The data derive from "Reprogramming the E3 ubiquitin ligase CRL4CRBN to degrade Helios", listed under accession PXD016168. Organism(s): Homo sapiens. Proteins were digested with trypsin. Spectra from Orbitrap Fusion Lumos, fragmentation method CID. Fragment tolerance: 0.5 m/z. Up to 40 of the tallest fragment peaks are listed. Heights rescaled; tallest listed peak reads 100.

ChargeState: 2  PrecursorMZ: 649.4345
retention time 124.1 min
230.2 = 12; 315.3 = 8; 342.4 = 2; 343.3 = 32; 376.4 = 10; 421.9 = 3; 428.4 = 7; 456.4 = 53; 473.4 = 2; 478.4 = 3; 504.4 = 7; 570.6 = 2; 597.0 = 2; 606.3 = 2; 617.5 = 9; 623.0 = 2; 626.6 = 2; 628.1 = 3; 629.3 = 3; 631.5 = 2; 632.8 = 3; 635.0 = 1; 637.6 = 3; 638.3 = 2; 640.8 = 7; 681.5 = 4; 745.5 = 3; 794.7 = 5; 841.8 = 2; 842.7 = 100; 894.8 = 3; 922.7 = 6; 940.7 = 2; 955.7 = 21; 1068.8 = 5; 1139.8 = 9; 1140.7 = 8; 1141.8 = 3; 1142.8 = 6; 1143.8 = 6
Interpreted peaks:
| m/z | ion |
|---|---|
| 842.7 | y(5) |
| 456.4 | b(2) |
| 343.3 | b(1) |
| 955.7 | y(6) |
| 376.4 | y(1) |
| 617.5 | y(3) |
| 315.3 | a(1) |
| 504.4 | y(2) |
| 428.4 | a(2) |
| 922.7 | b(6) |
| 794.7 | b(5) |
| 681.5 | b(4) |
| 478.4 | y(6)^2 |
| 421.9 | y(5)^2 |
| 745.5 | y(4) |
Best hit: (+229.16)-LLPQLQK(+229.16)
Estimated confidence: near certain
Other contenders: -
Theoretical neutral mass: 1296.8535 Da; Backbone bonds with an ion: 6 of 6; Organism: Homo sapiens; Residues whose order the peaks leave open: none